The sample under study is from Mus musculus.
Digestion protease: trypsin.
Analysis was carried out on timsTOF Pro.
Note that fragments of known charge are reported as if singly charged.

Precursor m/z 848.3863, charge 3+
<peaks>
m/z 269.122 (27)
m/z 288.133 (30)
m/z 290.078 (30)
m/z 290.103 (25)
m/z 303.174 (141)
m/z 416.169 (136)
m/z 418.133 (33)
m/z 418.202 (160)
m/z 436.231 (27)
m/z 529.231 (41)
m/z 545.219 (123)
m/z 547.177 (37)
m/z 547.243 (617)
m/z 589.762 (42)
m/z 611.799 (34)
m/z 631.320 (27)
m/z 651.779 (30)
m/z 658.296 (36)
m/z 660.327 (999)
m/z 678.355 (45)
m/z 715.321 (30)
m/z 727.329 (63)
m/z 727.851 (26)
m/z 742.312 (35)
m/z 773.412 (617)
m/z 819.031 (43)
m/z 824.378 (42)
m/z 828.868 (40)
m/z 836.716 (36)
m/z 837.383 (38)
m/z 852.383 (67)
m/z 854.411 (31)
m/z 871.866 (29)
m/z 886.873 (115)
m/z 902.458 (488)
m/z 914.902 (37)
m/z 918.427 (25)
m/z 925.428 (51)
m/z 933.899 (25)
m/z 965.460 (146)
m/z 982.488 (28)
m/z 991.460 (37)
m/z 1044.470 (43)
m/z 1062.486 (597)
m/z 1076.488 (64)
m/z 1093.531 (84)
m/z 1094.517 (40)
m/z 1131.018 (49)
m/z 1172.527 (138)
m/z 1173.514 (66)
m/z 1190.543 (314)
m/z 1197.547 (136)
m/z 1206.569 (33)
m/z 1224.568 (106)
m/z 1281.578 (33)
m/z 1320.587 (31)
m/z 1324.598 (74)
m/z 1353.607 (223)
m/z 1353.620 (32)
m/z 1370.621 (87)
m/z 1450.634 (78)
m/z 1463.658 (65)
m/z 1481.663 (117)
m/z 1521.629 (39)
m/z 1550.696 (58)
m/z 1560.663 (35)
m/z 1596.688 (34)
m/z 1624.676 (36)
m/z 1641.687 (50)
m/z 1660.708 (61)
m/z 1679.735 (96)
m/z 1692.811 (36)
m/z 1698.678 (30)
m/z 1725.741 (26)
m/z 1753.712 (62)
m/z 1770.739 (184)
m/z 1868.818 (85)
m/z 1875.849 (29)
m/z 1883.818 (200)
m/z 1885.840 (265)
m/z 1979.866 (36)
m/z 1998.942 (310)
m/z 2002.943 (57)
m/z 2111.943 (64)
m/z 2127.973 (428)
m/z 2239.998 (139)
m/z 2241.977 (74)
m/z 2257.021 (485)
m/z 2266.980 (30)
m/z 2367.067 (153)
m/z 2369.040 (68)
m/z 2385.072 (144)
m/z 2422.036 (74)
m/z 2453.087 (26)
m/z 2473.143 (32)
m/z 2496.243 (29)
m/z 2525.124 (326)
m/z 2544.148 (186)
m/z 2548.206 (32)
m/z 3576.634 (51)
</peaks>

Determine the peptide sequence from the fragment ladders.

The precursor's neutral mass is 2542.137 Da, given m/z 848.3863 and charge 3+.

Starting from water plus a proton (19.018), the y series reads from the C-terminus:
y2 303.174: +284.156 = a gap that may be Q + R (this step gives no order)
y3 418.202: +115.028 = D
y4 547.243: +129.041 = E
y5 660.327: +113.084 = L/I
y6 773.412: +113.085 = L/I
y7 902.458: +129.046 = E
y8 1062.486: +160.028 = C(+57.02)
y9 1190.543: +128.057 = Q
y11 1450.634: +260.091 = a gap that may be E + M (this step gives no order)
y? 1885.840: +435.206 = an unread stretch
y? 1998.942: +113.102 = L/I
y? 2127.973: +129.031 = E
y? 2257.021: +129.048 = E
y? 2385.072: +128.051 = Q
Between the last y ion and the whole peptide (MH+): 158.07 = a gap that may be A + S, or G + T (this step gives no order)

Reading from the N-terminal end, the b series starts at a proton (1.007):
b? 545.219: +544.212 = an unread stretch
b? 658.296: +113.077 = L/I
b? 715.321: +57.025 = G
b? 852.383: +137.062 = H
b? 965.460: +113.077 = L/I
b? 1093.531: +128.071 = Q
b? 1224.568: +131.037 = M
b? 1353.607: +129.039 = E
b? 1481.663: +128.056 = Q
b? 1641.687: +160.024 = C(+57.02)
b? 1770.739: +129.052 = E
b? 1883.818: +113.079 = L/I
b? 2369.040: +485.222 = an unread stretch
Subtract the last b ion from the whole peptide (MH+, less water): 156.09 = R

Joining the ladders at b 2369.040 and y 303.174: 128.06 = Q

So far the sequence reads (158.07 Da)QEELGHLQMEQC(cam)ELLEDQR, with masses in place of the unread parts. Read L as L or I.

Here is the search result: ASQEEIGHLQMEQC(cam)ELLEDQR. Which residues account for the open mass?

AS accounts for the 158.07 gap (calc. 158.069).
Its calculated mass is 2542.143 Da, and the precursor gives 2542.137.

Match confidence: almost certain, 99%
Marked peaks: 269.12: b3-H2O, 290.08: internal-C(cam)E, 303.17: y2, 418.20: y3, 436.23: internal-GHLQ, 529.23: y4-H2O, 545.22: b5, 547.18: internal-EQC(cam)E, 547.24: y4, 651.78: y10-NH3²⁺, 658.30: b6, 660.33: y5, 715.32: b7, 773.41: y6, 837.38: y13-H2O²⁺, 852.38: b8, 902.46: y7, 914.90: y14²⁺, 933.90: b16-NH3²⁺, 965.46: b9, 991.46: y16-NH3²⁺, 1044.47: y8-H2O, 1062.49: y8, 1076.49: b10-NH3, 1093.53: b10, 1172.53: y9-H2O, 1173.51: y9-NH3, 1190.54: y9, 1206.57: b11-H2O, 1224.57: b11, 1353.61: b12, 1450.63: y11, 1463.66: b13-H2O, 1481.66: b13, 1560.66: y12-H2O, 1624.68: b14-NH3, 1641.69: b14, 1753.71: b15-NH3, 1770.74: b15, 1868.82: y15-NH3, 1883.82: b16, 1885.84: y15, 1979.87: b17-NH3, 1998.94: y16, 2127.97: y17, 2240.00: y18-NH3, 2257.02: y18, 2367.07: y19-H2O, 2369.04: b20, 2385.07: y19